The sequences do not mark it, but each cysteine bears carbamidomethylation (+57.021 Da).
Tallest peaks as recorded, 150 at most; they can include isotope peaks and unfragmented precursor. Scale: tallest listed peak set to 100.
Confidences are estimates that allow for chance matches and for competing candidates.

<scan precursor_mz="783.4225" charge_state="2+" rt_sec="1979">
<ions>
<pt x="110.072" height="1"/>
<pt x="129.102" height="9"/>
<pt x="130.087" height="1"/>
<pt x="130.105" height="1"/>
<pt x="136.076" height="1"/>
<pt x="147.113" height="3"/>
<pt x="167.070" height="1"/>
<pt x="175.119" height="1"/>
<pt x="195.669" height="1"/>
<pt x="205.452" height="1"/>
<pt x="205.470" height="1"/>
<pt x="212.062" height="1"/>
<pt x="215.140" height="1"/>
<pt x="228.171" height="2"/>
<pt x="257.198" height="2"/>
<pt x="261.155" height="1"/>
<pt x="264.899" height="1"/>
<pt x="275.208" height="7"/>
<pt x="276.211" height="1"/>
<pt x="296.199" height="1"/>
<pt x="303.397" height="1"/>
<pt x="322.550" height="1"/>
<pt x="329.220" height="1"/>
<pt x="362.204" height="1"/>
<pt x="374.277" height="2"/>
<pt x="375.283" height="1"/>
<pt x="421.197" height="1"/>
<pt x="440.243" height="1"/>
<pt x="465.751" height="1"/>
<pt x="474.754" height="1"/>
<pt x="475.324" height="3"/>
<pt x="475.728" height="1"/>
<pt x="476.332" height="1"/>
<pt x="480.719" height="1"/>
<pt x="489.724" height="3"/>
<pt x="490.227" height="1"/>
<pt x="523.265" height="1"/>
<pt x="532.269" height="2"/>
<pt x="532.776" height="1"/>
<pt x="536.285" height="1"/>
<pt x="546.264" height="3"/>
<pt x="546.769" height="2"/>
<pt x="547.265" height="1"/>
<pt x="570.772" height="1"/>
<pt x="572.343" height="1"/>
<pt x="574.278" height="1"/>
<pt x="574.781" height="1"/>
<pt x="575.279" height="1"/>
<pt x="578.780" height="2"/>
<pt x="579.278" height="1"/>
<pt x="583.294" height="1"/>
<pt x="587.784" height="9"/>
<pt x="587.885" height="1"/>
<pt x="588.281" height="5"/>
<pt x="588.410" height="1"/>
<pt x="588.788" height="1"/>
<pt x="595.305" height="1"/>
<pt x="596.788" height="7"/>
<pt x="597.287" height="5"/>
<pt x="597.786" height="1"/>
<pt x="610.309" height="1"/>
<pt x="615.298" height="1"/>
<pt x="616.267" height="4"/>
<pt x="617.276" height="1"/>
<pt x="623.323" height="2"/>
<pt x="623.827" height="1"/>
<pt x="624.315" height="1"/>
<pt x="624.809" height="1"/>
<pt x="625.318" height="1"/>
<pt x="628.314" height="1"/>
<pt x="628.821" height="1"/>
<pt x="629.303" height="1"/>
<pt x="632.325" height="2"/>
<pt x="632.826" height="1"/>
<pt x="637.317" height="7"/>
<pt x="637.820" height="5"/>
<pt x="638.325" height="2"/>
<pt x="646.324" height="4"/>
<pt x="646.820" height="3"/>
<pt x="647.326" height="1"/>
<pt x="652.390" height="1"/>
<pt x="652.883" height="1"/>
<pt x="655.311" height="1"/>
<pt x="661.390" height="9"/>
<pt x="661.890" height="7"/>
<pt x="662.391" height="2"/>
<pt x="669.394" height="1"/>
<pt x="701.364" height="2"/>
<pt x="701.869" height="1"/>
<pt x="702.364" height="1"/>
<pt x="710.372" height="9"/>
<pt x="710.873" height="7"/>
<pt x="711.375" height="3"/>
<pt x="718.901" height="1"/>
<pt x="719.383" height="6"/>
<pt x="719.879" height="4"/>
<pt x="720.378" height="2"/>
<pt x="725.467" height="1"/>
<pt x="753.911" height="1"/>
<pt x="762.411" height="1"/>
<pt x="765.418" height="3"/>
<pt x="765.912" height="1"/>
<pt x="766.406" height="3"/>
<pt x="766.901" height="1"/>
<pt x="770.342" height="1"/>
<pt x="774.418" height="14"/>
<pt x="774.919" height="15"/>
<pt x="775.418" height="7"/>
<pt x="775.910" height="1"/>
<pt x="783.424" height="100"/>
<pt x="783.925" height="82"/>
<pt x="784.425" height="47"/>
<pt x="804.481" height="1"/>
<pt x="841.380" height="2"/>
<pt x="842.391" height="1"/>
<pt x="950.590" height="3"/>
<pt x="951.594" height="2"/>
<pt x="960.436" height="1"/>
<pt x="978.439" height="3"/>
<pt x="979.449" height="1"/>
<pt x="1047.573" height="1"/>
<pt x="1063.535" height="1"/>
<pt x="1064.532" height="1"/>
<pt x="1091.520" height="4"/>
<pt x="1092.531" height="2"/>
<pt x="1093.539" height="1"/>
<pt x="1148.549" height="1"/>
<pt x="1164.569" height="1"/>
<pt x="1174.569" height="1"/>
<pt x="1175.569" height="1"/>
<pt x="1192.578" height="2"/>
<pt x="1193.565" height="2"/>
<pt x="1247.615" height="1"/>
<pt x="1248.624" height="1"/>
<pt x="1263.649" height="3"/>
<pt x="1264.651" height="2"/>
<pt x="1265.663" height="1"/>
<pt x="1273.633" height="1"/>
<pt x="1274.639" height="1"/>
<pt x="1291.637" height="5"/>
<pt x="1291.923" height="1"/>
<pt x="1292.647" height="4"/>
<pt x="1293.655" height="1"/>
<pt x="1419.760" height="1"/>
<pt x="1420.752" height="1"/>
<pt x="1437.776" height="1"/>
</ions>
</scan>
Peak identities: 147.11 y1 +K; 275.21 y2 +K; 374.28 y3 +V; 475.32 y4 +T; 588.41 y5 +L; 725.47 y6 +H; 950.59 y9 +PGA; 661.39 y12^2 +SQR; 718.90 y13^2 +D; 616.27 b5; 770.34 b7 +PG; 841.38 b8 +A; 421.20 b8^2; 978.44 b9 +H; 489.72 b9^2; 1091.52 b10 +L; 546.26 b10^2; 1192.58 b11 +T; 596.79 b11^2; 1291.64 b12 +V; 646.32 b12^2; 710.37 b13^2 +K; 129.10 y1-H2O; 130.09 y1-NH3; 257.20 y2-H2O; 652.39 y12-H2O^2; 652.88 y12-NH3^2; 960.44 b9-H2O; 480.72 b9-H2O^2; 1174.57 b11-H2O; 587.78 b11-H2O^2; 1273.63 b12-H2O; 637.32 b12-H2O^2; 701.36 b13-H2O^2; 1063.54 a10; 1263.65 a12; 774.42 prec-H2O^2; 774.92 prec-NH3^2; 783.42 prec^2; 215.14 internal-LT; 228.17 internal-VK; 329.22 internal-TVK; 110.07 H immonium; 130.11 y1-H2O isotope; 276.21 y2 isotope; 375.28 y3 isotope; 476.33 y4 isotope; 490.23 b9^2 isotope; 546.77 b10^2 isotope; 547.27 b10^2 2nd isotope; 588.28 b11-H2O^2 isotope; 588.79 b11-H2O^2 2nd isotope; 597.29 b11^2 isotope; 597.79 b11^2 2nd isotope; 617.28 b5 isotope; 637.82 b12-H2O^2 isotope; 638.33 b12-H2O^2 2nd isotope; 646.82 b12^2 isotope; 647.33 b12^2 2nd isotope; 661.89 y12^2 isotope; 662.39 y12^2 2nd isotope; 701.87 b13-H2O^2 isotope; 710.87 b13^2 isotope; 711.38 b13^2 2nd isotope; 775.42 prec-NH3^2 isotope; 783.93 prec^2 isotope; 784.43 prec^2 2nd isotope; 951.59 y9 isotope; 979.45 b9 isotope; 1064.53 a10 isotope; 1092.53 b10 isotope; 1093.54 b10 2nd isotope; 1175.57 b11-H2O isotope; 1264.65 a12 isotope; 1265.66 a12 2nd isotope; 1274.64 b12-H2O isotope; 1292.65 b12 isotope; 1293.66 b12 2nd isotope
Peptide call: EDSQRPGAHLTVKK
Estimated confidence: 0.99
Other candidates: none in contention
Modifications: none
Calculated monoisotopic mass: 1564.8322 Da
Precursor error: -1.1 ppm
Share of listed intensity explained: 88%
Measured neutral mass: 1564.830 Da
Residues whose order the peaks leave open: S3-R5, P6-G7

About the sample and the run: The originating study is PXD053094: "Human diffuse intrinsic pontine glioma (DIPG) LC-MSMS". The sample originates from Homo sapiens. Sample details: material: anti-Flag immunoprecipitate from whole-cell lysate; extract: Flag affinity pull-down, SDS-PAGE gel bands. The proteins had been digested by trypsin. Fragmentation was carried out by HCD, with Q Exactive HF as the instrument.